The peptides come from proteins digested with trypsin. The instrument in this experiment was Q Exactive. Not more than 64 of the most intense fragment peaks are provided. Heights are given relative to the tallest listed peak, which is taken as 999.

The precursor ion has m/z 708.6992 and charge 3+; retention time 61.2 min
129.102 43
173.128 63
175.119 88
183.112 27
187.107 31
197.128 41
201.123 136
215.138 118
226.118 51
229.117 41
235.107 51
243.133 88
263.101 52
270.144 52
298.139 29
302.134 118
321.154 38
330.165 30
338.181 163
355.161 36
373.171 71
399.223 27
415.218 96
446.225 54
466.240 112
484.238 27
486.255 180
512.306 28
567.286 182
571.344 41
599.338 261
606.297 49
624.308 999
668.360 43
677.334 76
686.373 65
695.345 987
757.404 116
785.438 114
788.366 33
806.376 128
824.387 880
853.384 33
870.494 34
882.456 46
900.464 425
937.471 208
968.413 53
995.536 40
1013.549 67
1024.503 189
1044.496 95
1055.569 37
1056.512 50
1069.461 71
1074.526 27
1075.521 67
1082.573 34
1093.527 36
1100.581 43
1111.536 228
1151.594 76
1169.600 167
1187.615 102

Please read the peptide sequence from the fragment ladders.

The precursor has m/z 708.6992 and charge 3+, which gives a neutral mass of 2123.076 Da.

Stepping through the y ions from the C-terminus, beginning from water plus a proton (19.018):
y1 175.119: +156.101 = R
y2 338.181: +163.062 = Y
y3 466.240: +128.059 = Q
y4 567.286: +101.046 = T
y5 624.308: +57.022 = G
y6 695.345: +71.037 = A
y7 824.387: +129.042 = E
y8 937.471: +113.084 = L/I
y9 1024.503: +87.032 = S
y10 1111.536: +87.033 = S
The last y ion falls 1012.55 short of MH+, which corresponds to a stretch of undetermined residues

The b series goes from the N-terminus, and its starting value is a proton (1.007):
b(n) 373.171: +372.164 = tentatively W + W
b(n) 486.255: +113.084 = L/I
b(n) 599.338: +113.083 = L/I
b(n) 686.373: +87.035 = S
b(n) 785.438: +99.065 = V
b(n) 900.464: +115.026 = D
b(n) 1013.549: +113.085 = L/I
b(n) 1100.581: +87.032 = S
b(n) 1187.615: +87.034 = S

The steps fix {372.164}LLSVDLSSLEAGTQYR, where a mass stands for residues that they leave open. Read L as L or I.

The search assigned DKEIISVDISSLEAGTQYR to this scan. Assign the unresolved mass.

372.164: DKE, 372.164 by calculation
The whole peptide comes to 2123.075 Da, against 2123.076 measured.

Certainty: near certain, 99%
Fragment matches: y5 = 624.31 | y6 = 695.35 | y7 = 824.39 | b8 = 900.46 | b5 = 599.34 | y10 = 1111.54 | y8 = 937.47 | y9 = 1024.50 | y4 = 567.29 | b4 = 486.26 | b11-H2O = 1169.60 | y2 = 338.18 | IS internal = 201.12 | y7-H2O = 806.38 | EI-CO internal = 215.14 | SVD internal = 302.13 | b7 = 785.44 | y3 = 466.24 | b11 = 1187.62 | ISVD internal = 415.22 | y1 = 175.12 | EI internal = 243.13 | y6-H2O = 677.33 | b3 = 373.17 | b9 = 1013.55 | b6 = 686.37 | IS-CO internal = 173.13 | b2-H2O = 226.12 | y5-H2O = 606.30 | b8-H2O = 882.46 | b10 = 1100.58 | b6-H2O = 668.36 | a5 = 571.34 | DI internal = 229.12 | b9-H2O = 995.54 | y2-NH3 = 321.15 | b3-H2O = 355.16 | y10-H2O = 1093.53 | b10-H2O = 1082.57 | SV internal = 187.11 | SLE internal = 330.17 | IS-H2O internal = 183.11
Looks chimeric with: DFVNALPTLPDSK, 2+, precursor 708.87. Ions: b2 = 263.10 | y4 = 446.23 | y7 = 757.40 | y8 = 870.49 | y10 = 1055.57